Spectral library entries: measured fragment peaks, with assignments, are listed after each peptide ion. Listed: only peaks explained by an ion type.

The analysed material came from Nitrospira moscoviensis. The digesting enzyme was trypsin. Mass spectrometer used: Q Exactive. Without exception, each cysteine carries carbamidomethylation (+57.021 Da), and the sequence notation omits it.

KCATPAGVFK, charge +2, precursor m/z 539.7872
<peaks>
84.081=1000 "Imm-K-NH3"
101.107=153 "a1+"
120.080=247 "Imm-F"
129.102=938 "y1-H2O+"
130.086=192 "y1-NH3+"
133.043=64 "Imm-C(cam)"
147.112=213 "y1+"
294.180=232 "y2+"
325.186=187 "internal PAGV"
333.120=42 "internal CAT"
450.268=69 "y4+"
618.358=248 "y6+"
686.324=60 "b7+"
719.402=78 "y7+"
790.441=86 "y8+"
950.466=109 "y9+"
</peaks>
Certainty: firm, 99%